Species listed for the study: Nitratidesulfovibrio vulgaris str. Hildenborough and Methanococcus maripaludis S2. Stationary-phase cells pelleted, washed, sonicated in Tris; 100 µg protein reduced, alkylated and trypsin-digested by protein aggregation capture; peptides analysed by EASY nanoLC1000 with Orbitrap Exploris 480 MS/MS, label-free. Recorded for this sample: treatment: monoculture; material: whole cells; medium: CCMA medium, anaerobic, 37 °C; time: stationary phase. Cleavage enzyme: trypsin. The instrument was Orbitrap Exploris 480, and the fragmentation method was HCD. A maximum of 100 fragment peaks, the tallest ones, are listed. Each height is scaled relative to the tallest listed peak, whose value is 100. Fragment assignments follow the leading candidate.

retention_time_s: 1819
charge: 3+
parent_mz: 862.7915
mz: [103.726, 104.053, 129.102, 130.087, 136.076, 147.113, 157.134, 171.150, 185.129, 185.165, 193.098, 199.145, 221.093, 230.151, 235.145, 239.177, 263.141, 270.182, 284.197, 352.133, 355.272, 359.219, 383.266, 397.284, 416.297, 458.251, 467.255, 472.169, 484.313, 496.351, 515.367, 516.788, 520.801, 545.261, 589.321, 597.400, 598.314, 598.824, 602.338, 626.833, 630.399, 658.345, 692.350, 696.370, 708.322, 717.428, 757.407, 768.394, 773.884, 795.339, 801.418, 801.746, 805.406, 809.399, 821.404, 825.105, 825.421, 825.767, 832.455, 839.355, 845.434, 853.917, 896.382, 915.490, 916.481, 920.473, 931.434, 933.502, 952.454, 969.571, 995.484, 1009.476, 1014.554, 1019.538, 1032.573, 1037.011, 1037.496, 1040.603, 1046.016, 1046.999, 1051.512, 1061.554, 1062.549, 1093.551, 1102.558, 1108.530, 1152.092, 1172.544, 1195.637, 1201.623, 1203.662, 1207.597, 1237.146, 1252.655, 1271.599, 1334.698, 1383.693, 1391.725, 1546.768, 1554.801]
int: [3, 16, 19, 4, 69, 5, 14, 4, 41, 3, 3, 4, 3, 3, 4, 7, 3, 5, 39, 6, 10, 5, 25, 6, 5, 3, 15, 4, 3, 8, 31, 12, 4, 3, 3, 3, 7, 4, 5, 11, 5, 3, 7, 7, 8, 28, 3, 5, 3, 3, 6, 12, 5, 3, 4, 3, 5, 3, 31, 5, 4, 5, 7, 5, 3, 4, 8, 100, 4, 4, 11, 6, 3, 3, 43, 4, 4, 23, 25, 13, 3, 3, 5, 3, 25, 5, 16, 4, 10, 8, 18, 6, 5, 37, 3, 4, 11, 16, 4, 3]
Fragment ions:
104.053,imm(M)
129.102,y1-H2O
130.087,y1-NH3
136.076,imm(Y)
147.113,y1
157.134,a2
171.150,int. VV-CO
185.129,b2
193.098,int. GY-CO
199.145,int. VV
221.093,int. GY
230.151,int. TK
235.145,int. YV-CO
263.141,int. YV
270.182,int. AVV
284.197,b3
352.133,int. YMG
355.272,a4
359.219,y6^2
383.266,b4
416.297,y3
458.251,y8-H2O^2
467.255,y8^2
496.351,b5
515.367,y4
516.788,y9^2
520.801,b10^2
589.321,y10-H2O^2
597.400,b6
598.314,y10^2
602.338,b11^2
626.833,y11^2
630.399,y5
692.350,y12^2
696.370,b13^2
717.428,y6
768.394,y20^3
773.884,y13^2
801.418,y21^3
801.746,y21^3 iso1
809.399,y14^2
832.455,y7
915.490,y8-H2O
916.481,y8-NH3
931.434,y16^2
933.502,y8
969.571,b9
995.484,y17^2
1014.554,y9-H2O
1032.573,y9
1037.011,y18-H2O^2
1037.496,y18-NH3^2
1040.603,b10
1046.016,y18^2
1093.551,y19-H2O^2
1102.558,y19^2
1152.092,y20^2
1195.637,y10
1201.623,y21^2
1203.662,b11
1237.146,y22^2
1252.655,y11
1334.698,b12
1383.693,y12
1391.725,b13
1546.768,y13
1554.801,b14
Proposed peptide: IAVVITKDEAYMGYVTDSDVRIK
Assignment confidence: almost certain
Molecular formula: C115H188N28O37S
Share of listed intensity explained: 85%
Cleavages seen: 20 of 22
From protein: IMP cyclohydrolase (purO, Q6LXN9)
Protein positions: 113-135